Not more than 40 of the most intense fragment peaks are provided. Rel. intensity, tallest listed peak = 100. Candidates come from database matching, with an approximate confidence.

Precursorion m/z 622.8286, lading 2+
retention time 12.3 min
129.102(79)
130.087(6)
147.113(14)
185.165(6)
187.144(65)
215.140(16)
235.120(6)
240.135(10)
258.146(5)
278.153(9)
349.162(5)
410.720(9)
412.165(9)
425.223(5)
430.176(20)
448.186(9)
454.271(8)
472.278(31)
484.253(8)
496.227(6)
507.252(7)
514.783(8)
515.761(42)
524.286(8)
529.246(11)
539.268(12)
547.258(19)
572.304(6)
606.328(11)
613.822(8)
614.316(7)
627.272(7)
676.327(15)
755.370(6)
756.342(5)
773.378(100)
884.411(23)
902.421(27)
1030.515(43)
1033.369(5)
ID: TLKEPHNFMK
Confidence: 99%
Formula: C56H89N15O15S
Calculated monoisotopic mass: 1243.6383 Da
Bond coverage: 9 of 9
From protein: Tryptophan--tRNA ligase (trpS, Q6LWW2)
Precursor neutral mass: 1243.643 Da
Annotation: 129.102 [y1-H2O] | 130.087 [y1-NH3] | 147.113 [y1] | 187.144 [a2] | 215.140 [b2] | 235.120 [int(PH)] | 240.135 [int(KE-H2O)] | 258.146 [int(KE)] | 278.153 [y2] | 349.162 [int(PHN)] | 410.720 [b7 2+] | 425.223 [y3] | 454.271 [b4-H2O] | 472.278 [b4] | 484.253 [b8 2+] | 496.227 [int(PHNF)] | 507.252 [y8-NH3 2+] | 515.761 [y8 2+] | 539.268 [y4] | 572.304 [y9 2+] | 613.822 [precursor-H2O 2+] | 614.316 [precursor-NH3 2+] | 627.272 [int(PHNFM)] | 676.327 [y5] | 773.378 [y6] | 884.411 [y7-H2O] | 902.421 [y7] | 1030.515 [y8]

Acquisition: Species in the dataset: Nitratidesulfovibrio vulgaris str. Hildenborough and Methanococcus maripaludis S2. Experimental condition: treatment: monoculture; material: whole cells; medium: CCMA medium, anaerobic, 37 °C; time: stationary phase. The protease here was trypsin. Measured on Orbitrap Exploris 480 (HCD).